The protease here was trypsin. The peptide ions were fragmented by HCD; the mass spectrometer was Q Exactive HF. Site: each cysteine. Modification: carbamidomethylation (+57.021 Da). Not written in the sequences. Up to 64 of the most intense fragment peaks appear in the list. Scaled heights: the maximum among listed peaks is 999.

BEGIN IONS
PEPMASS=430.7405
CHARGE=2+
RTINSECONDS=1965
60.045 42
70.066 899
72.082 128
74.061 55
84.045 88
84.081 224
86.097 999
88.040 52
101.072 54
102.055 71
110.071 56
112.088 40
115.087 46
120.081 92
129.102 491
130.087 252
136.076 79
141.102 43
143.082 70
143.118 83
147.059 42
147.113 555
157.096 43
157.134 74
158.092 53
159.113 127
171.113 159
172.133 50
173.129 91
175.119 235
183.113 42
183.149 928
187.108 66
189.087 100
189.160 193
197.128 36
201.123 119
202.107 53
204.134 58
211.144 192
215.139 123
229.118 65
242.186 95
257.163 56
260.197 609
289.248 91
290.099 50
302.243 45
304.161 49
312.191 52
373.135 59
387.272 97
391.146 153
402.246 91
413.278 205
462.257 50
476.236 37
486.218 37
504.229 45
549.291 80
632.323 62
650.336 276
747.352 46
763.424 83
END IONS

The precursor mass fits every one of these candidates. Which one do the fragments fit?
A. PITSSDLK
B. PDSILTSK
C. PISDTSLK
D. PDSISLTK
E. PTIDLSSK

A

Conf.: very high
What each peak is:
imm L/I 86.10
a2 183.15
imm P 70.07
y2 260.20
y1 147.11
y1-H2O 129.10
y6 650.34
y1-NH3 130.09
imm K-NH3 84.08
b2 211.14
int TSSD 391.15
int IT 215.14
int DL-CO 201.12
int TS 189.09
y2-H2O 242.19
y7 763.42
y5 549.29
int DL 229.12
y6-H2O 632.32
imm T 74.06
b3 312.19
imm D 88.04
y4 462.26
int SSD 290.10
imm S 60.05
int IT-H2O 197.13